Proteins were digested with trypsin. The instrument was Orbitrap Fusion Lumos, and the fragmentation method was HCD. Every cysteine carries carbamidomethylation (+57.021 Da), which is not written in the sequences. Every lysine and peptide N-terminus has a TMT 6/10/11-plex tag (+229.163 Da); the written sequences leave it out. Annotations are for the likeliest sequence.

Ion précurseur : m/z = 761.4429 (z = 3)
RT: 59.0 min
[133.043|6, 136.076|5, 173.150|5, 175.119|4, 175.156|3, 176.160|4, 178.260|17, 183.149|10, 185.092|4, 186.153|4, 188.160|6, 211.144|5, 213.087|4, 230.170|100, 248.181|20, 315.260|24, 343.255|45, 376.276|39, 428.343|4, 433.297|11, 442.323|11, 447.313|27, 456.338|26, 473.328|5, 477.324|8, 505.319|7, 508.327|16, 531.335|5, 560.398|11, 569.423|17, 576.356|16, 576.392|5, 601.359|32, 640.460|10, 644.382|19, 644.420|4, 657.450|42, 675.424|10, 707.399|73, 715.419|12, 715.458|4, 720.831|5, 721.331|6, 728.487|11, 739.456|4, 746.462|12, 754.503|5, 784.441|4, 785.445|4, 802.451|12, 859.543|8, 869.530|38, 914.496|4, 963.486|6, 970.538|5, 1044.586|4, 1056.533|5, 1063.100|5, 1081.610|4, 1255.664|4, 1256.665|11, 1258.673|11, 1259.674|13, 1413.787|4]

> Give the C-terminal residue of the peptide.
Lysine, symbol K.

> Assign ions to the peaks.
376.276 → y1 +K
505.319 → y2 +E
576.356 → y3 +A
675.424 → y4 +V
746.462 → y5 +A
859.543 → y6 +L
508.327 → y7++ +R
601.359 → y9++ +AD
1413.787 → y11 +PD
707.399 → y11++
970.538 → y16++
343.255 → b1 +I
456.338 → b2 +I
569.423 → b3 +L
640.460 → b4 +A
754.503 → b5 +N
869.530 → b6 +D
1081.610 → b8 +PD
315.260 → a1
428.343 → a2
185.092 → DP-CO internal
213.087 → DP internal
230.170 → cleaved tag

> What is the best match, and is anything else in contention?
IILANDPDADRLAVAEK 0.99

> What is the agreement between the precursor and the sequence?
The theoretical value, m/z 761.4422, yields a relative error of +0.9 ppm.